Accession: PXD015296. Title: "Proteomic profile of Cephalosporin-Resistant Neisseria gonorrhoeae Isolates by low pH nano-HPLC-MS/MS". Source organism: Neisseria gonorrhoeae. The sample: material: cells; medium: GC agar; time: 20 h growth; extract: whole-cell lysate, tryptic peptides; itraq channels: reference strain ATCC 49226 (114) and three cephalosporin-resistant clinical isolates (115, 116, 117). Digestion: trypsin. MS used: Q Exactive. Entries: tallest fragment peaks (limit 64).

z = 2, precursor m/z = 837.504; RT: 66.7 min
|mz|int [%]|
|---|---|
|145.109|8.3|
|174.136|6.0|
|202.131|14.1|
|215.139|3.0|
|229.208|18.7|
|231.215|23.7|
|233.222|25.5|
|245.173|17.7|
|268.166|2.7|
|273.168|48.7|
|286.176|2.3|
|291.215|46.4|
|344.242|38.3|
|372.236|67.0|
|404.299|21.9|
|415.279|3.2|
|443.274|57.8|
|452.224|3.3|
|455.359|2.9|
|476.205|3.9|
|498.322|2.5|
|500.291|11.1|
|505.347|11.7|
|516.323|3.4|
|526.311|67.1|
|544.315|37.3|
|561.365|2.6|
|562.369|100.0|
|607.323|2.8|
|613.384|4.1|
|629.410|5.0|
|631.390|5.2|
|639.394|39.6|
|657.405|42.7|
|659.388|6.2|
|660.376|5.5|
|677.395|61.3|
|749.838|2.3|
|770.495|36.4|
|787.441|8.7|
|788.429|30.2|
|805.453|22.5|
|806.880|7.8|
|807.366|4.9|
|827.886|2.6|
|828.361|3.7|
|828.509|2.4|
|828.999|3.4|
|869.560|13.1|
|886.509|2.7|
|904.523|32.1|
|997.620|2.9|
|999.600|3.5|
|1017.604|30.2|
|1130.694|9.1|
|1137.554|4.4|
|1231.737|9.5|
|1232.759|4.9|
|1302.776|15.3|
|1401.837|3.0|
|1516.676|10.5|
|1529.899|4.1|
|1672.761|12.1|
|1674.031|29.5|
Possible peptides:
1) (+144.10)-GAVATLLVQN(+0.98)GTLK(+144.10) | 0.99
Elemental formula: C69[13C]6H132N18[15N]2O22 | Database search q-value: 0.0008 | Protein: Translation initiation factor IF-2 (infB, Q5F797) | Taxon: Neisseria gonorrhoeae | Stretches of unproven order: none
Assigned peaks:
cleaved tag	145.109
a1	174.136
b1	202.131
int TL	215.139
a2	245.173
int ATL-H2O	268.166
b2	273.168
int ATL	286.176
y1	291.215
a3	344.242
b3	372.236
y2	404.299
a4	415.279
b4	443.274
y3	505.347
b5-H2O	526.311
y4	562.369
a6	629.410
b6-H2O	639.394
b6	657.405
y5-H2O	659.388
y5	677.395
b7	770.495
y6-H2O	787.441
y6-NH3	788.429
y6	805.453
prec-NH3^2	828.999
b8	869.560
y7-H2O	886.509
y7	904.523
b9	997.620
y8-H2O	999.600
y8	1017.604
y9	1130.694
y10	1231.737
y11	1302.776
y12	1401.837